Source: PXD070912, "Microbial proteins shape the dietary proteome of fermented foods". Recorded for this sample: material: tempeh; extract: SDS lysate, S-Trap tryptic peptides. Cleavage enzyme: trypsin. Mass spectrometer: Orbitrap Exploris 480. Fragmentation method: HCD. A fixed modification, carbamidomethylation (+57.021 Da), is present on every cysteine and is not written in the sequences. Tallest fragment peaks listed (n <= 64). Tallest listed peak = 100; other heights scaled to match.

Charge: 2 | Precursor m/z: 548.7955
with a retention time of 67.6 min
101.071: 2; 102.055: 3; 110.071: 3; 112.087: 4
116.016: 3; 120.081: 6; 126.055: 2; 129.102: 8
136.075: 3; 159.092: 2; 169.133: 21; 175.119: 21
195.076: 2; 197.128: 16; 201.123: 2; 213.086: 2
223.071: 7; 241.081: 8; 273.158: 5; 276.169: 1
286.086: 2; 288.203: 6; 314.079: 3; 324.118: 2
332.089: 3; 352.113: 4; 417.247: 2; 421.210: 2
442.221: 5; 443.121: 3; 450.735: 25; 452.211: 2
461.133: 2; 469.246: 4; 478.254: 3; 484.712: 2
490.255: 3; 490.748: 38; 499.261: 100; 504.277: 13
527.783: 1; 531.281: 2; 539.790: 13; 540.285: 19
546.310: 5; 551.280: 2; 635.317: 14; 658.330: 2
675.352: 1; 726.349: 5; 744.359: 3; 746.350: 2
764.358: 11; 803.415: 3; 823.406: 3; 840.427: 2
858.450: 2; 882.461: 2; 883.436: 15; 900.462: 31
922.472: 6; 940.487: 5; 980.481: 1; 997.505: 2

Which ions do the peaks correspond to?
y1+ +R	175.12
y4+ +SQR	546.31
y5+ +E	675.35
y6+ +Q	803.42
y7+ +P	900.46
y7++	450.74
y8++ +P	499.26
b2+ +VP	197.13
b5+ +PQE	551.28
b8+ +SQR	922.47
y5-NH3+	658.33
y7-NH3+	883.44
y7-NH3++	442.22
y8-NH3+	980.48
y8-H2O++	490.26
y8-NH3++	490.75
b3-H2O+	276.17
a2+	169.13
p-H2O++	539.79
p-NH3++	540.29
int(PPQE)	452.21
int(PQESQR)	726.35
imm(Q)	101.07
imm(E)	102.06
imm(R-NH3)	112.09

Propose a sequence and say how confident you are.
VPPQESQRR
Confidence: confident, 99%